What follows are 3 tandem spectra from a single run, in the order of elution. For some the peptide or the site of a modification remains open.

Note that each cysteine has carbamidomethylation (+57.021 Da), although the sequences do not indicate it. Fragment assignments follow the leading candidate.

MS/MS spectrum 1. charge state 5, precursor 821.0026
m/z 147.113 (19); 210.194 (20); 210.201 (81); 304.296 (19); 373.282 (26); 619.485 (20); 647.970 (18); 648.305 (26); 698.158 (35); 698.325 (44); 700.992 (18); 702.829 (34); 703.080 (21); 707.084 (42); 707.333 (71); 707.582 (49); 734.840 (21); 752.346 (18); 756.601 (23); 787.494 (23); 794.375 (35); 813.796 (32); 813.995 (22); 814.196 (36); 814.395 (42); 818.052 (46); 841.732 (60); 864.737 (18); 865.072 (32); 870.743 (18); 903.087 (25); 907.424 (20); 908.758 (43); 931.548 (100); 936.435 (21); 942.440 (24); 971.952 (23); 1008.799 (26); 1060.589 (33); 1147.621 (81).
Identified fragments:
mz,ion
147.113,y1 +K
373.282,y3 +LL
787.494,y7
931.548,y9 +GS
1060.589,y10 +E
1147.621,y11 +S
907.424,b16++
647.970,b17+++ +Q
794.375,b21+++
818.052,b22+++ +A
841.732,b23+++ +A
870.743,b24+++ +S
908.758,b25+++ +N
942.440,b26+++ +T
648.305,b17+++ isotope
Candidate: DSGTLHHPHHHHSVPHQPDNLAASNTQSEGSDSVILLK as its M+1 isotope (45%); DSGTLHHPHHHHSVPHQ(+0.98)PDNLAASNTQSEGSDSVILLK (20%); DSGTLHHPHHHHSVPHQPDN(+0.98)LAASNTQSEGSDSVILLK (10%); DSGTLHHPHHHHSVPHQPDNLAASN(+0.98)TQSEGSDSVILLK (10%); anything else (15%)

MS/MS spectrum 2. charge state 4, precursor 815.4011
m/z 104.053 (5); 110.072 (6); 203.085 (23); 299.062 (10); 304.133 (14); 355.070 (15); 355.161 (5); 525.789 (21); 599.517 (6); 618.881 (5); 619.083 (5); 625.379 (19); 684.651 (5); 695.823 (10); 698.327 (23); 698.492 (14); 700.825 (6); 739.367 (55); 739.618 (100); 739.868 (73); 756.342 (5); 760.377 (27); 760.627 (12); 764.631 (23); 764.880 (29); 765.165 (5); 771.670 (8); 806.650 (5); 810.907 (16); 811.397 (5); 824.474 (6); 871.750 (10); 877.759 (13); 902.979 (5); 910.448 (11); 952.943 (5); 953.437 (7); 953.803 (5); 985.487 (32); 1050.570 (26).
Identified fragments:
mz,ion
625.379,y5
824.474,y7 +QA
1050.570,y9 +PE
525.789,y9++
902.979,y16++
910.448,y24+++
985.487,y27+++ +PGA
739.367,y27++++
764.631,y28++++ +T
203.085,b2 +MA
304.133,b3 +T
355.161,int QPE
104.053,immonium M
110.072,immonium H
739.618,y27++++ isotope
739.868,y27++++ 2nd isotope
764.880,y28++++ isotope
Candidate: MATPGAVQESCSPHPLTVDTQPEQAPQKPR as its M+1 isotope (60%); anything else (40%)

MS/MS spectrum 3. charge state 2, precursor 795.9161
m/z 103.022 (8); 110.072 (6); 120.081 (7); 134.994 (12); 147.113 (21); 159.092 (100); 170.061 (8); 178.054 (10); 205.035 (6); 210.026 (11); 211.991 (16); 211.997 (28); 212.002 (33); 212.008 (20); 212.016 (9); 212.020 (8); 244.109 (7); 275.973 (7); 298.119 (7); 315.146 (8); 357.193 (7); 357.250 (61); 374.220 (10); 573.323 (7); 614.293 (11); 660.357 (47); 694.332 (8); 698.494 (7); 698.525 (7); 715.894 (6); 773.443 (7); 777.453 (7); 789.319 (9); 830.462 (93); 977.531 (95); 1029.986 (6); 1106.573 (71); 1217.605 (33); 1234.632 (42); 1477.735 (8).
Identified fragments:
mz,ion
147.113,y1 +K
357.250,y3 +PI
573.323,y5 +TD
660.357,y6 +S
773.443,y7 +L
830.462,y8 +G
977.531,y9 +F
1106.573,y10 +E
1234.632,y11 +Q
1477.735,y13 +GW
357.193,b3 +LGW
614.293,b5 +QE
1217.605,y11-NH3
244.109,int GW
315.146,int WQ
120.081,immonium F
159.092,immonium W
Candidate: LGWQEFGLSTDPIK (99%)

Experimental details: Sample origin: Homo sapiens. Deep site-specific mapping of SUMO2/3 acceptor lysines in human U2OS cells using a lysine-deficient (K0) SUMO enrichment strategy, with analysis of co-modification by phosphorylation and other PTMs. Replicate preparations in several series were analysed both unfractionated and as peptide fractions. Experimental condition: strain: U2OS; material: cells; method: Q Exactive HF; fraction: F4. Cleavage enzyme: trypsin. Ion dissociation was performed by HCD.